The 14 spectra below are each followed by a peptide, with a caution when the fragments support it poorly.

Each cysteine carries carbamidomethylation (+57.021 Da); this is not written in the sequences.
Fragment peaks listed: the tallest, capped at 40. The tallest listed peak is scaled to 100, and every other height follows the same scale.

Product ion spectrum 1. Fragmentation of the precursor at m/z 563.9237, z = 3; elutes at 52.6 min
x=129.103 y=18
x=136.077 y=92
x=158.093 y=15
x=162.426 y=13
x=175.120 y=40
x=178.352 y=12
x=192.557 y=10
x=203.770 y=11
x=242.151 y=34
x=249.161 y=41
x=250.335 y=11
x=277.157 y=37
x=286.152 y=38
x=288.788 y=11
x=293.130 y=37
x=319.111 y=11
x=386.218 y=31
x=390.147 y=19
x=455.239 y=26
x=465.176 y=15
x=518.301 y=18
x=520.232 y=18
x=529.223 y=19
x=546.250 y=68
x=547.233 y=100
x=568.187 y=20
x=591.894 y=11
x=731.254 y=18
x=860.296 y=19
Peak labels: none
Rank 1: unassigned

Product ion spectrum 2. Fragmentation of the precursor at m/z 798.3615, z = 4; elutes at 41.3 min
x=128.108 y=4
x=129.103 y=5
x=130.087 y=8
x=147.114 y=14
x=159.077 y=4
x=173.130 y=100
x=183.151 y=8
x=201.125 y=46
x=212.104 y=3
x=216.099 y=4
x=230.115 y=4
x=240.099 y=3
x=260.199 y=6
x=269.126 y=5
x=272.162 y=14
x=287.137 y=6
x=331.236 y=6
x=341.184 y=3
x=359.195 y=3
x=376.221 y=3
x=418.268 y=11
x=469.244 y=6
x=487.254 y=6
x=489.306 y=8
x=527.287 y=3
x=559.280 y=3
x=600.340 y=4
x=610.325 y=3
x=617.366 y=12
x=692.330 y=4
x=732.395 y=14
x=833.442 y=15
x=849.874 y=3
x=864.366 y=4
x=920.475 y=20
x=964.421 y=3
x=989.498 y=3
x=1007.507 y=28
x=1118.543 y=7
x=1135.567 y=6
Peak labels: none
Rank 1: none found

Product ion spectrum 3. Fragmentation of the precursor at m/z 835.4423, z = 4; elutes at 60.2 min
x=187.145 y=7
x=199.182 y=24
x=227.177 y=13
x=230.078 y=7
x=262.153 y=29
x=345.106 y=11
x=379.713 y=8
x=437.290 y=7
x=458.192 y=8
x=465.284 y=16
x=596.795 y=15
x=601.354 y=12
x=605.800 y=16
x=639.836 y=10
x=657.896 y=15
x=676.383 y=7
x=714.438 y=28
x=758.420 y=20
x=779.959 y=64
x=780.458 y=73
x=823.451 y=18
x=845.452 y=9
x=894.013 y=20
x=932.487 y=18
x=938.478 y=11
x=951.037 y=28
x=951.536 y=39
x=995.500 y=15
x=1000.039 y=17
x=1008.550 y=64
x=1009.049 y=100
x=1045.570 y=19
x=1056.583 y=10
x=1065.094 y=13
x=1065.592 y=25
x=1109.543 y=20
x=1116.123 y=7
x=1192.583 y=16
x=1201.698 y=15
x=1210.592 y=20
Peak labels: none
Rank 1: no confident match

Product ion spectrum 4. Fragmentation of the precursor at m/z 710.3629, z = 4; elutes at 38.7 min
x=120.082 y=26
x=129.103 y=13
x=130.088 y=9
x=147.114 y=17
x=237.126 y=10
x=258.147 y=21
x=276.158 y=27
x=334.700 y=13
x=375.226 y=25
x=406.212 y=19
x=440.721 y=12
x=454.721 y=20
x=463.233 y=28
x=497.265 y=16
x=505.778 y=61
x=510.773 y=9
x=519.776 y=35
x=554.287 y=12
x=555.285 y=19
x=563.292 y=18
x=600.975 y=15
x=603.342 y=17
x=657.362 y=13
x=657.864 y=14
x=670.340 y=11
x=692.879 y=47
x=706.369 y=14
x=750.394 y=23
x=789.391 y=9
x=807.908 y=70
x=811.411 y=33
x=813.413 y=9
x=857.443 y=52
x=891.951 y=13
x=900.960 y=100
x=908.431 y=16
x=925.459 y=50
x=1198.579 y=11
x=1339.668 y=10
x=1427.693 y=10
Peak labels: none
Rank 1: unassigned

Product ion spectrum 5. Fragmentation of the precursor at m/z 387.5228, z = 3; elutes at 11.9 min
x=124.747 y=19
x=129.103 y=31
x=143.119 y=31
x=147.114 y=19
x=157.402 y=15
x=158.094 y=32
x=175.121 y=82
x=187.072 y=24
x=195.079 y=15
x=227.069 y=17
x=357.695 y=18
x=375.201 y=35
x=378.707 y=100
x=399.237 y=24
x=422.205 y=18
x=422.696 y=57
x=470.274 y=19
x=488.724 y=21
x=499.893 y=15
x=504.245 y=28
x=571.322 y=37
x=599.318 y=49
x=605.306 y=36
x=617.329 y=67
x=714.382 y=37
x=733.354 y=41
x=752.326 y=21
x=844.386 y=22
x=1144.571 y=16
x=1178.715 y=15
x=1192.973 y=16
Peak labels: none
Rank 1: no confident match

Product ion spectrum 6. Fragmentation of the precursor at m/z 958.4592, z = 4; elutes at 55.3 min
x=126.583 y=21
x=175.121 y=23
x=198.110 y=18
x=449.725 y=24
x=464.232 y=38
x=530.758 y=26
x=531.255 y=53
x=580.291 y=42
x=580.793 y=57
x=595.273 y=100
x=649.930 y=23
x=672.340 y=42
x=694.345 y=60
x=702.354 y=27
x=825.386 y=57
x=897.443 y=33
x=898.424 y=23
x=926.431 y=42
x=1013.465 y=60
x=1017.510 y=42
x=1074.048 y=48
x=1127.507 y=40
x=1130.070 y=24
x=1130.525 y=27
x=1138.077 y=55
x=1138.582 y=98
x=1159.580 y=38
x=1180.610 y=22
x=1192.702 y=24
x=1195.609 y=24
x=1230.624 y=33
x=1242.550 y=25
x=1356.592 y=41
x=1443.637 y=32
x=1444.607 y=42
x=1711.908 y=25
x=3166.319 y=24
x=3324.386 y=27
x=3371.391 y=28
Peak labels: none
Rank 1: no peptide assigned

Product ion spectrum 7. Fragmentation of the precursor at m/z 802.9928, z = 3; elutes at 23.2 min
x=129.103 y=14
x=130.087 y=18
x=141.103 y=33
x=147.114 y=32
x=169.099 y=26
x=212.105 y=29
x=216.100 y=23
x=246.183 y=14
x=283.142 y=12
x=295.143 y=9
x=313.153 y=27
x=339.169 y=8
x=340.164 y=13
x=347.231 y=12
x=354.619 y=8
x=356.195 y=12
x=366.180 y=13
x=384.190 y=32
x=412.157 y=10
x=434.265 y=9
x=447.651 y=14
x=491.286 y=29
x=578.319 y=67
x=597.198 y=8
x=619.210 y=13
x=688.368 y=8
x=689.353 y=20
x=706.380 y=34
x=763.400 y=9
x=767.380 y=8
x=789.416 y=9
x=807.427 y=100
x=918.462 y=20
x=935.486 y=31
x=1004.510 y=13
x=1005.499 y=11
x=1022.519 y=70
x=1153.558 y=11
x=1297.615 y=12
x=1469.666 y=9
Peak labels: none
Rank 1: none found

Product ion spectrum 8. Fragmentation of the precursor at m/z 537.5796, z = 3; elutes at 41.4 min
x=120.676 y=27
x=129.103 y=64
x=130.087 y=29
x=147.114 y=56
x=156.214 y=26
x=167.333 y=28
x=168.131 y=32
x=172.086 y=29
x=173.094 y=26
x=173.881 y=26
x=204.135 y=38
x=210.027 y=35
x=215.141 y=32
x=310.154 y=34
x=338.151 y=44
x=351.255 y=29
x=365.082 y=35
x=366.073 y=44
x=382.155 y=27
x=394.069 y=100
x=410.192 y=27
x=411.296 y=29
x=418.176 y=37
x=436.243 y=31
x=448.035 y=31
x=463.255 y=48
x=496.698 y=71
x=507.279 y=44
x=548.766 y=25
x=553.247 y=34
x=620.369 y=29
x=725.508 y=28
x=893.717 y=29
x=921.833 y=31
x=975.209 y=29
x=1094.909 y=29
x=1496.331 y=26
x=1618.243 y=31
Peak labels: none
Rank 1: none found

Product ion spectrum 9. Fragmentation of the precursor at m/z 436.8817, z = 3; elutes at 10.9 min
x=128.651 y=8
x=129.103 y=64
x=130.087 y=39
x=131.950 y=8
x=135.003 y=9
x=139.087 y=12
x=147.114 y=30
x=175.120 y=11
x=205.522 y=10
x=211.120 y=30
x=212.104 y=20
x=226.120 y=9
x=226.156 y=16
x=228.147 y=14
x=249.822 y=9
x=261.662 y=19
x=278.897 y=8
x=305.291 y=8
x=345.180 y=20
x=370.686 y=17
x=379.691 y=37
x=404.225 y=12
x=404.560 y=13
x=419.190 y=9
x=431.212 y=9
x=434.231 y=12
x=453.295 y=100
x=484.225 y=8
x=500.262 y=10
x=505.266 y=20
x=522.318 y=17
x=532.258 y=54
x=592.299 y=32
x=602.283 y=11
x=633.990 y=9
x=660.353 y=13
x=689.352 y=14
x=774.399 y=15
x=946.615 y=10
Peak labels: none
Rank 1: no confident match

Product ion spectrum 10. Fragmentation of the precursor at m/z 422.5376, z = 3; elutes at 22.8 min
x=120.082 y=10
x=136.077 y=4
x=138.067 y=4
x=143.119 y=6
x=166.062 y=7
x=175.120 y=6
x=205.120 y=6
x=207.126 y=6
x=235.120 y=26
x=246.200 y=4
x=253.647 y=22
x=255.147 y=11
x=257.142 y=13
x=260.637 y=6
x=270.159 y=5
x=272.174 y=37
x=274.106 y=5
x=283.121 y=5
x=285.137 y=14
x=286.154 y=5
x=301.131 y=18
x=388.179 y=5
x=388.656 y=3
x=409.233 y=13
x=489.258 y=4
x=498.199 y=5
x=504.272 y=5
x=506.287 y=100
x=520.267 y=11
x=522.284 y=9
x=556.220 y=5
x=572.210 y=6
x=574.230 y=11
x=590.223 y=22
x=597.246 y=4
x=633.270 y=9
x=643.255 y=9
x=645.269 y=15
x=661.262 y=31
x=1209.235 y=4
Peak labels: none
Rank 1: not identified

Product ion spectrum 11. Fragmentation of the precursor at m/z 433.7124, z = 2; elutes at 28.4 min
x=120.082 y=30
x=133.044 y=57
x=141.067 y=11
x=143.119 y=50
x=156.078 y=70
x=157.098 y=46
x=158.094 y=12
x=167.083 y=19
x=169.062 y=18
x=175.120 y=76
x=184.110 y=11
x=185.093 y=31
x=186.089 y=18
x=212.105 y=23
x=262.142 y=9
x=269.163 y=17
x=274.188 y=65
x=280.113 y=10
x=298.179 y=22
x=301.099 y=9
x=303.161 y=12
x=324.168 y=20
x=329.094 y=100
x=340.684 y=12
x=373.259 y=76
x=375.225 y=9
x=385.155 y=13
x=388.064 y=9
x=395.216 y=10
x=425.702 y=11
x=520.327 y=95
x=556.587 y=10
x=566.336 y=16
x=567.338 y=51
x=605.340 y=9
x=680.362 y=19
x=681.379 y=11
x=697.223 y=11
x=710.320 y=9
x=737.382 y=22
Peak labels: 175.120 = y(1) +R, 274.188 = y(2) +V, 373.259 = y(3) +V, 520.327 = y(4) +F, 680.362 = y(5) +C, 340.684 = y(5)++, 737.382 = y(6) +G, 158.094 = y(1)-NH3, 169.062 = b(2)-H2O, 329.094 = b(3)-H2O, 120.082 = imm(F), 133.044 = imm(C(cam))
Rank 1: EGCFVVR, 0.99
Theoretical neutral mass: 865.4116 Da
Cleavages seen: 6 of 6
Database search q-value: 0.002
Protein match: Tyrosine-protein kinase (LOC113508413, A0A7E5X4A6)

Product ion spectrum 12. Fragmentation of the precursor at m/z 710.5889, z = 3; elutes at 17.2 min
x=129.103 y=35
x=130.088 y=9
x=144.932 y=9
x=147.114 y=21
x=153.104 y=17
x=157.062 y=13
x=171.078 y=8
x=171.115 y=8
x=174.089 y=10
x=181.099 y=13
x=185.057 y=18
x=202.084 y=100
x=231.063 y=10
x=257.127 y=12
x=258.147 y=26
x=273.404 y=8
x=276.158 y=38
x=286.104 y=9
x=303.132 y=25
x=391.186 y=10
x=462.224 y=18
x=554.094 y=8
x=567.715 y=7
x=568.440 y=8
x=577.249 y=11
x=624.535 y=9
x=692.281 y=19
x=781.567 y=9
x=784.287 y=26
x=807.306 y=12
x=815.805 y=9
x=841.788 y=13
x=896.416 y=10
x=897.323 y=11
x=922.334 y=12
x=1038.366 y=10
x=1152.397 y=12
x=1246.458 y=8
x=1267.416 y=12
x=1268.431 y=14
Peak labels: none
Rank 1: no peptide assigned

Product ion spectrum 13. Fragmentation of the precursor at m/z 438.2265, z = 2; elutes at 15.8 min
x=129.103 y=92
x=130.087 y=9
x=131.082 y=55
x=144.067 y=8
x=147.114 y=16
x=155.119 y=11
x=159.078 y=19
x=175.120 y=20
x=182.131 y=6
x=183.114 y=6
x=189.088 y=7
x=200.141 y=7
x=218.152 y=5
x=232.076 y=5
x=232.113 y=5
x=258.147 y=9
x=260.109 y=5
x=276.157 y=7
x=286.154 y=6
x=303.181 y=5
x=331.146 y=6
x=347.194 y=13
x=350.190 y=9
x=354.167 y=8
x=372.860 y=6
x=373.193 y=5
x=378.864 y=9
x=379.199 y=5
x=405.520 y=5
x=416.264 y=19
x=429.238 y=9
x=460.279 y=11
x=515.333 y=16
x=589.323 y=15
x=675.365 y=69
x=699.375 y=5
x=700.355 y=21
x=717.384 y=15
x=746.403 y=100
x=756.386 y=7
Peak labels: 147.114 = y(1) +K, 276.157 = y(2) +E, 347.194 = y(3) +A, 460.279 = y(4) +L, 589.323 = y(5) +E, 717.384 = y(6) +Q, 159.078 = b(2) +SA, 129.103 = y(1)-H2O, 130.087 = y(1)-NH3, 258.147 = y(2)-H2O, 699.375 = y(6)-H2O, 700.355 = y(6)-NH3, 350.190 = y(6)-H2O++, 131.082 = a(2)
Rank 1: SAQELAEK, 0.98
Theoretical neutral mass: 874.4396 Da
Cleavages seen: 6 of 7
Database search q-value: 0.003
Protein match: Bromodomain adjacent to zinc finger domain protein 1A (LOC113504729, A0A7E5WQD0)

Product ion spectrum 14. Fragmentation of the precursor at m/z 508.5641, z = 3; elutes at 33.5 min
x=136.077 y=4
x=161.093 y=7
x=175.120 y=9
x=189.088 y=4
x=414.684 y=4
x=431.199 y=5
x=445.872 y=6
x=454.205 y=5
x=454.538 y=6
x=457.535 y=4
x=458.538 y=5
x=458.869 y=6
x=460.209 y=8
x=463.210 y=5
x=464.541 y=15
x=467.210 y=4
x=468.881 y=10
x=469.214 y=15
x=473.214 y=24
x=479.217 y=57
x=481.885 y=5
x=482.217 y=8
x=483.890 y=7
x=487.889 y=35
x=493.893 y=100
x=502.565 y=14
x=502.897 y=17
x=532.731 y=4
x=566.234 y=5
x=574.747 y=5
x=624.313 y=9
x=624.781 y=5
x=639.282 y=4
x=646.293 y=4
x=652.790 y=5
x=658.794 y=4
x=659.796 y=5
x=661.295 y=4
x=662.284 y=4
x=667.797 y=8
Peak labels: none
Rank 1: unidentified

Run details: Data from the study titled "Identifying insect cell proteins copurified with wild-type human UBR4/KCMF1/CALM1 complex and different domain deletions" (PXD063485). Sample source (organism): Trichoplusia ni. Sample details: strain: High Five cells; material: purified recombinant human UBR4/KCMF1/CALM1 complex with copurified insect proteins; extract: HisTrap affinity and size-exclusion purification. Peptides were produced with trypsin as the protease. Instrument: Orbitrap Exploris 480; fragmentation: HCD.